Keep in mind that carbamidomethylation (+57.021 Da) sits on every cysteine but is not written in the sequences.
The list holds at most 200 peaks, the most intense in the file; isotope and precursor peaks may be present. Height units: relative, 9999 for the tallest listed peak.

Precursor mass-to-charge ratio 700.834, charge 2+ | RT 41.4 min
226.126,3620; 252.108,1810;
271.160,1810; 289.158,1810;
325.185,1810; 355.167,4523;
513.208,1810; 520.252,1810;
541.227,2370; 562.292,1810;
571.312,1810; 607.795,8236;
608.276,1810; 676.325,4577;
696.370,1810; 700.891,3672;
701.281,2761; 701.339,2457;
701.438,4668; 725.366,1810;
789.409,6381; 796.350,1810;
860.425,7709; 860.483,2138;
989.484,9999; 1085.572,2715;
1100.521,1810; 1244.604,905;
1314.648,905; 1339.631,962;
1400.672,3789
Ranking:
1. ADPQEAINCLNR | 99%
Chemical formula: C56H93N19O21S | Theoretical neutral mass: 1399.6514 Da | Matched intensity: 45% | From protein: N-ethylmaleimide-sensitive factor attachment protein, alpha b (napab, A0A8K9XIG2) | Organism: Oncorhynchus mykiss | Residues the ladder does not order: A1-D2, P3-Q4, N8-L10, N11-R12
Fragment annotation: 289.16 [y2], 541.23 [b5], 607.80 [y10^2+], 676.33 [y5], 789.41 [y6], 860.43 [y7], 989.48 [y8], 1100.52 [y9-17]

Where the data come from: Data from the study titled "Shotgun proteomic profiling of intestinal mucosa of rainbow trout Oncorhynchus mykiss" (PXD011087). The biological material was derived from Oncorhynchus mykiss. Recorded for this sample: material: posterior intestinal mucosa; treatment: Yersinia ruckeri biotype 1 (CSF007-82) bath exposure; time: 3 days post exposure; extract: FASP tryptic digest. Proteolysis: trypsin. Data were collected on TripleTOF 5600.